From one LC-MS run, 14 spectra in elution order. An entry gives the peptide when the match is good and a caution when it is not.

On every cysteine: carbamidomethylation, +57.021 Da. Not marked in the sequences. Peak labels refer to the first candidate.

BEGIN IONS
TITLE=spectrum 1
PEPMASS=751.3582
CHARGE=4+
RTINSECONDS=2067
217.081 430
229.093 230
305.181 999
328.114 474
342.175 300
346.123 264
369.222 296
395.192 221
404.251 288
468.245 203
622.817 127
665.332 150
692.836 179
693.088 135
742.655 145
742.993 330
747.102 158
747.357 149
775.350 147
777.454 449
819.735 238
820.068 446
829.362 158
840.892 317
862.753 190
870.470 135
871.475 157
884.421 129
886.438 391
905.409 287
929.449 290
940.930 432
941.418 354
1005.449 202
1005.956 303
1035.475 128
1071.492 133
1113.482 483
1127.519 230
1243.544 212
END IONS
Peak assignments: 305.181: y3, 404.251: y4, 777.454: y7, 819.735: y22+++, 862.753: y23+++, 886.438: y24+++, 929.449: y25+++, 217.081: b2, 346.123: b3, 1113.482: b20++, 742.655: b20+++, 1243.544: b22++, 829.362: b22+++, 328.114: b3-H2O, 747.102: prec-NH3++++, 742.993: b20+++ iso1, 747.357: prec-NH3++++ iso1, 820.068: y22+++ iso1
Top candidate: DTEAEGKGYFEDRRPSSNADPYIVTGK 90%

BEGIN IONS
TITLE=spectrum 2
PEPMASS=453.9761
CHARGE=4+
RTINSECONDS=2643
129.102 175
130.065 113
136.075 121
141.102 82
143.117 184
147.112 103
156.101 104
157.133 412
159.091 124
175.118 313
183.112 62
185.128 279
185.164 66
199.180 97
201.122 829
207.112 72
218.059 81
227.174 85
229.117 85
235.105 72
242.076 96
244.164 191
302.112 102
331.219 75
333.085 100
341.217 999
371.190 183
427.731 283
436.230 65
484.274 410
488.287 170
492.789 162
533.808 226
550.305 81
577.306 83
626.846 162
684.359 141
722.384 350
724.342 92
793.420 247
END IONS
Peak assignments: 175.118: y1, 331.219: y2, 371.190: y6++, 427.731: y7++, 484.274: y8++, 533.808: y9++, 626.846: y10++, 229.117: b2, 724.342: y6-NH3, 201.122: a2, 333.085: GCD internal, 159.091: W immonium
Top candidate: DIGCDWVIIGHSERR 99%

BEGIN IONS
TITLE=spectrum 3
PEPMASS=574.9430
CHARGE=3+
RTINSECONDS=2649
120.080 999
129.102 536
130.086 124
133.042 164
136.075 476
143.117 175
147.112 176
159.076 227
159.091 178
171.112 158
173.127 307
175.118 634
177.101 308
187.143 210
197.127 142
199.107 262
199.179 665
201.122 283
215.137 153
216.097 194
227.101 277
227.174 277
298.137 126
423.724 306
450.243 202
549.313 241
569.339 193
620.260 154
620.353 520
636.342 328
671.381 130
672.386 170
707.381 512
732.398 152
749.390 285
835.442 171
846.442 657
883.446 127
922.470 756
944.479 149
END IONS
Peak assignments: 175.118: y1, 450.243: y3, 549.313: y4, 620.353: y5, 749.390: y6, 846.442: y7, 423.724: y7++, 159.076: b2, 298.137: APE internal, 120.080: F immonium, 133.042: C(cam) immonium
Top candidate: ASCIDSTAAPEAVFQR 90%

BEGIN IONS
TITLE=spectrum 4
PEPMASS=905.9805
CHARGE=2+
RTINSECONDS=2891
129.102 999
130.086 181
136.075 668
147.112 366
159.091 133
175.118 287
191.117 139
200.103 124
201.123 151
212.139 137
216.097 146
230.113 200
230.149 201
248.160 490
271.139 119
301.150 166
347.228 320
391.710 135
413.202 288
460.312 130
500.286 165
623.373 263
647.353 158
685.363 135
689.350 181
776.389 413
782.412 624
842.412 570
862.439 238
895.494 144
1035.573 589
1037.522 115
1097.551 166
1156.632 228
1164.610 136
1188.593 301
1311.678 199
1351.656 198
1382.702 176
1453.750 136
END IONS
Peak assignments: 147.112: y1, 248.160: y2, 347.228: y3, 460.312: y4, 623.373: y5, 1035.573: y9, 1164.610: y10, 1311.678: y11, 1382.702: y12, 1453.750: y13, 230.149: b2, 500.286: b5, 647.353: b6, 776.389: b7, 1188.593: b11, 1351.656: b12, 782.412: b14++, 129.102: y1-H2O, 130.086: y1-NH3, 212.139: b2-H2O, 200.103: QA internal, 201.123: SL internal, 230.113: TQ internal, 271.139: QAA internal, 301.150: TQA internal, 413.202: PSLD internal, 689.350: PSLDYI internal, 136.075: Y immonium
Top candidate: KTQAAFEPSLDYIVTK 99%

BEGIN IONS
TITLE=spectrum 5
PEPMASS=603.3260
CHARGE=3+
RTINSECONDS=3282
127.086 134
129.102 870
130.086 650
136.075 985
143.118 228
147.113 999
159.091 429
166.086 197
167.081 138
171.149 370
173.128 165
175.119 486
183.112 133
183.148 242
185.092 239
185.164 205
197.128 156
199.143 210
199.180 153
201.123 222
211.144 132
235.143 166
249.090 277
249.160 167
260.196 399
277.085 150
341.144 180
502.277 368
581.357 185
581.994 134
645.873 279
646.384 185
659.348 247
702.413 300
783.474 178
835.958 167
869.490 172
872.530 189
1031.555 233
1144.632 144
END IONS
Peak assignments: 147.113: y1, 260.196: y2, 581.357: y10++, 645.873: y11++, 702.413: y12++, 277.085: b2, 129.102: y1-H2O, 130.086: y1-NH3, 341.144: b3-CH4SO, 249.090: a2, 581.994: prec-CH4SO+++
Top candidate: M(+15.99)EQLELFRGDTVLIK 90%

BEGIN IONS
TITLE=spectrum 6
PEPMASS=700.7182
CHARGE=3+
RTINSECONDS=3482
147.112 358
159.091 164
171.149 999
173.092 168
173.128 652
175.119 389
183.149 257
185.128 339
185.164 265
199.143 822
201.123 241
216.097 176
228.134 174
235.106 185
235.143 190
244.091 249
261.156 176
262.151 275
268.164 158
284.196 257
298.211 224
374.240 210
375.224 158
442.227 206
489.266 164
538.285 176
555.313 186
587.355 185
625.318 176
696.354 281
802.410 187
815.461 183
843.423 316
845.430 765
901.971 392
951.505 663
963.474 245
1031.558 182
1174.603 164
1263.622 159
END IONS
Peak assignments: 175.119: y1, 587.355: y5, 815.461: y7, 1174.603: y10, 845.430: y15++, 901.971: y16++, 951.505: y17++, 199.143: b2, 298.211: b3, 171.149: a2, 216.097: TN internal, 284.196: AVL internal
Top candidate: VVVIGSTNRPFDLDEAVLR 90%

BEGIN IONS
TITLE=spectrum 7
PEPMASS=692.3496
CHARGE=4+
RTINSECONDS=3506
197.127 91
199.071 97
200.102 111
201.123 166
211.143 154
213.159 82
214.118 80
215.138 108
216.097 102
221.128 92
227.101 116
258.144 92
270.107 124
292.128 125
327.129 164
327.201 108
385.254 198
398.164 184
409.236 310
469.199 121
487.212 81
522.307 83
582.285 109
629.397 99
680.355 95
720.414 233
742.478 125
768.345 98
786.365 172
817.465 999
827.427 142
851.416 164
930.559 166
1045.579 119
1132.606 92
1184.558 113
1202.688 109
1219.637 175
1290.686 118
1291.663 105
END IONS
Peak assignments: 385.254: y3, 522.307: y4, 720.414: y6, 817.465: y7, 409.236: y7++, 930.559: y8, 1045.579: y9, 1132.606: y10, 1219.637: y11, 1290.686: y12, 487.212: b6, 786.365: b9, 199.071: b2-H2O, 270.107: b3-H2O, 327.129: b4-H2O, 398.164: b5-H2O, 469.199: b6-H2O, 582.285: b7-H2O, 768.345: b9-H2O, 200.102: QA internal, 211.143: LP internal, 216.097: SAG internal, 258.144: SGI internal, 292.128: YQ internal
Top candidate: ESAGAALDAYQAASGIASSDLPPTHPIR 90%

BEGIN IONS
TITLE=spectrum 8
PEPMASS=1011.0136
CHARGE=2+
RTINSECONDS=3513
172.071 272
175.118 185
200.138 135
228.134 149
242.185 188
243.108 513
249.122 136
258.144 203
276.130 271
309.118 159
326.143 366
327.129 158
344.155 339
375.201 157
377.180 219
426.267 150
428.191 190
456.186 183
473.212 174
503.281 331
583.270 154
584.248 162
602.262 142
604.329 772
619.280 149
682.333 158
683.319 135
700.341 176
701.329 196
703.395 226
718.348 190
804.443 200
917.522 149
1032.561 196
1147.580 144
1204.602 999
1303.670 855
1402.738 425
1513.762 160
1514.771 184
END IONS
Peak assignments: 503.281: y4, 604.329: y5, 703.395: y6, 804.443: y7, 917.522: y8, 1032.561: y9, 1147.580: y10, 1204.602: y11, 1303.670: y12, 1402.738: y13, 172.071: b2, 243.108: b3, 344.155: b4, 619.280: b6, 718.348: b7, 258.144: y2-H2O, 1513.762: y14-NH3, 326.143: b4-H2O, 327.129: b4-NH3, 473.212: b5-H2O, 700.341: b7-H2O, 701.329: b7-NH3, 200.138: QV-CO internal, 228.134: QV internal, 249.122: TF internal, 375.201: FQV internal, 377.180: TFQ internal, 1514.771: y14-NH3 iso1
Top candidate: NGATFQVVGDDLTVTNIEK 99%

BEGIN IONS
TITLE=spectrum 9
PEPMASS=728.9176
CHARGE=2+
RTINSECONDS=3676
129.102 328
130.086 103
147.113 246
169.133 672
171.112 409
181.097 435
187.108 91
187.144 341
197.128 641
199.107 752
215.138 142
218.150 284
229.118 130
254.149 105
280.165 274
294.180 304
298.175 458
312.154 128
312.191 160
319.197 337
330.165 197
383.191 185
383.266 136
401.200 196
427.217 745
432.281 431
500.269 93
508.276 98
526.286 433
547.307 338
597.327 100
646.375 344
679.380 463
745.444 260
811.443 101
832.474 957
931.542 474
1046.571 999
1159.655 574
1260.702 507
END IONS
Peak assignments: 147.113: y1, 218.150: y2, 319.197: y3, 432.281: y4, 547.307: y5, 646.375: y6, 745.444: y7, 832.474: y8, 931.542: y9, 1046.571: y10, 1159.655: y11, 1260.702: y12, 679.380: y13++, 197.128: b2, 298.175: b3, 526.286: b5, 129.102: y1-H2O, 130.086: y1-NH3, 280.165: b3-H2O, 508.276: b5-H2O, 169.133: a2, 171.112: PT-CO internal, 181.097: PT-H2O internal, 187.108: VS internal, 187.144: TI-CO internal, 199.107: PT internal, 215.138: TI internal, 229.118: ID internal, 294.180: PTI-H2O internal, 312.154: TID-H2O internal, 312.191: PTI internal, 330.165: TID internal, 401.200: DVSV internal, 427.217: PTID internal
Top candidate: VPTIDVSVVDLTAK 99%

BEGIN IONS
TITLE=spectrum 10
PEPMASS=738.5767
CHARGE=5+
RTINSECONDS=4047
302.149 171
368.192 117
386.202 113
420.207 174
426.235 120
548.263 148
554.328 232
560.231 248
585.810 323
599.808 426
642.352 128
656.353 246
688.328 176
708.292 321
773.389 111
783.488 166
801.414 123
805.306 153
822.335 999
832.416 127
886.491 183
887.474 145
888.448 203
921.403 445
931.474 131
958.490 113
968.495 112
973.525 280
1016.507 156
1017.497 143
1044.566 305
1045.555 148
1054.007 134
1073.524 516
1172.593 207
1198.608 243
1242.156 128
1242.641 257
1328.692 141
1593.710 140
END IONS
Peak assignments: 420.207: y4, 548.263: y5, 708.292: y6, 822.335: y7, 921.403: y8, 1593.710: y14, 1054.007: y20++, 805.306: y7-NH3, 426.235: PGLSA internal, 554.328: PGLSAK internal, 560.231: PEFAD internal
Top candidate: TAPGLSAKPDIDGFLVGGASLKPEFADIVNCQGDTK 60%

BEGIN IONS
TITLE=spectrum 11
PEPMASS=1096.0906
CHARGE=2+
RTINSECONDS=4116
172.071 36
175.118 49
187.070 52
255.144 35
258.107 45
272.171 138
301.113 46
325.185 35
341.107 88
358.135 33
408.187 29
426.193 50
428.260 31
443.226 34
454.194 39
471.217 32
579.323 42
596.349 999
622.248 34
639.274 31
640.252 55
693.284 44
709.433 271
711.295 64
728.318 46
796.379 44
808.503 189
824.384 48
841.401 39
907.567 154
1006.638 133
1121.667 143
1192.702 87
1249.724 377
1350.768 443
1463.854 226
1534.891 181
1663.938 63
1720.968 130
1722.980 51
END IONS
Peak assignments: 175.118: y1, 272.171: y2, 428.260: y4, 596.349: y6, 709.433: y7, 808.503: y8, 907.567: y9, 1006.638: y10, 1121.667: y11, 1192.702: y12, 1249.724: y13, 1350.768: y14, 1463.854: y15, 1534.891: y16, 1663.938: y17, 1720.968: y18, 172.071: b2, 301.113: b3, 358.135: b4, 471.217: b5, 728.318: b8, 841.401: b9, 255.144: y2-NH3, 579.323: y6-NH3, 341.107: b4-NH3, 454.194: b5-NH3, 639.274: b7-H2O, 640.252: b7-NH3, 711.295: b8-NH3, 443.226: a5, 187.070: EG internal, 258.107: GEA internal, 325.185: PAGV internal
Top candidate: GNEGLGEALTGADVVVIPAGVPR 99%

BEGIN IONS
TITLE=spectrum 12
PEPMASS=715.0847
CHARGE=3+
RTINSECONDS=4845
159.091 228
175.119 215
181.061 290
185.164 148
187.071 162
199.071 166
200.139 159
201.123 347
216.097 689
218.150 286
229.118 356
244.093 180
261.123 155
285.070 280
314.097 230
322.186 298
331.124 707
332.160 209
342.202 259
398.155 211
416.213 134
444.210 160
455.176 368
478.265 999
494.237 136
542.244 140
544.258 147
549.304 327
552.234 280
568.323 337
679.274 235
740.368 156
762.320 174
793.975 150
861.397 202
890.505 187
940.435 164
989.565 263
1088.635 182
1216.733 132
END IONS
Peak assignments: 218.150: y2, 478.265: y4, 549.304: y5, 890.505: y8, 989.565: y9, 1088.635: y10, 1216.733: y11, 793.975: y15++, 216.097: b2, 331.124: b3, 444.210: b4, 200.139: y2-H2O, 201.123: y2-NH3, 199.071: b2-NH3, 314.097: b3-NH3, 416.213: a4, 229.118: DI internal, 244.093: QD internal, 261.123: PY internal, 332.160: APY internal, 342.202: DIL internal
Top candidate: SQDILVTGIKVVDLLAPYAK 99%

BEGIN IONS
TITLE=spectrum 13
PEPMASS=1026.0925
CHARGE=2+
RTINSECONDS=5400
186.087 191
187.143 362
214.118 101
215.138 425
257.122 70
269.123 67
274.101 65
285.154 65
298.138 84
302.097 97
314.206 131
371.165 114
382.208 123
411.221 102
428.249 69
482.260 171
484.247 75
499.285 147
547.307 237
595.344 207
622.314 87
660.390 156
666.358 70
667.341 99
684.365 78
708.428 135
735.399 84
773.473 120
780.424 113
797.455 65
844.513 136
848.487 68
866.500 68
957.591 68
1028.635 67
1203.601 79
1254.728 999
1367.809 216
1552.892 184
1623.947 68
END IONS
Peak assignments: 547.307: y5, 660.390: y6, 773.473: y7, 844.513: y8, 957.591: y9, 1028.635: y10, 1254.728: y12, 1367.809: y13, 1552.892: y15, 215.138: b2, 314.206: b3, 428.249: b4, 499.285: b5, 684.365: b7, 797.455: b8, 411.221: b4-NH3, 482.260: b5-NH3, 666.358: b7-H2O, 667.341: b7-NH3, 780.424: b8-NH3, 187.143: a2, 186.087: NA internal, 214.118: VN internal, 257.122: AGQ internal, 285.154: VNA internal, 298.138: PEA internal, 371.165: NAGQ internal, 595.344: PEALAL internal
Top candidate: TLVNAGQLPEALALLSALEK 99%

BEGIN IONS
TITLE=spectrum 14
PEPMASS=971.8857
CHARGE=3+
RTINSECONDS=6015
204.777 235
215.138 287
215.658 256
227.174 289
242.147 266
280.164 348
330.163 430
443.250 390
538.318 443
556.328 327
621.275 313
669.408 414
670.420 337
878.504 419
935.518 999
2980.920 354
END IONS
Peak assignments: 878.504: y8, 935.518: y9, 330.163: b3, 443.250: b4, 556.328: b5, 669.408: b6, 538.318: b5-H2O, 215.138: TL internal, 227.174: LL internal
Top candidate: LSELLLLDVTPLSLGLETAGGVM(+15.99)TTLIK 60%

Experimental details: Species of origin: Phaeodactylum tricornutum. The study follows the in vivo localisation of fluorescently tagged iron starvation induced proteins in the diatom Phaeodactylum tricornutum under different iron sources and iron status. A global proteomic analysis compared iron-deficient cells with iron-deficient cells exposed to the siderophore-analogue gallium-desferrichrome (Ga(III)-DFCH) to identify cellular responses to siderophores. enzyme=trypsin. The peptides were measured on Q Exactive Plus.